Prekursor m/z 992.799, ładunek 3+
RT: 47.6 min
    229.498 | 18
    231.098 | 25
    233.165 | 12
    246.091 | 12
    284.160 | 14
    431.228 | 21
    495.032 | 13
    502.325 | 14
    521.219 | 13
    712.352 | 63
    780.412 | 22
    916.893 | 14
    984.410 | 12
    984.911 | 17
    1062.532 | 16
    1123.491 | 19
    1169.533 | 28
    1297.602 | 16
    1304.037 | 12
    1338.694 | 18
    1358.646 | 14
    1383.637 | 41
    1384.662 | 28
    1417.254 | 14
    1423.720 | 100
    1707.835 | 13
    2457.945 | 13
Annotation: 502.325 is y4; 780.412 is y6; 1383.637 is y11; 231.098 is b2; 1123.491 is b9
Interpretation: TELELYNEMIEDISENC[Carbamidomethyl]IYDELIK, probability 0.60
Measured neutral mass: 2975.375 Da

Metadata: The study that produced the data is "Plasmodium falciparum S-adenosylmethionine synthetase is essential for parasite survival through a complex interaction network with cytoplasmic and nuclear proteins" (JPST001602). The sample: organism: Plasmodium falciparum; strain: NF54; extract: streptavidin pull-down of biotinylated proteins; method: nanoLC-MS/MS Orbitrap Exploris 480 DDA positive mode. Proteins were cut into peptides with trypsin. Frag. method: HCD.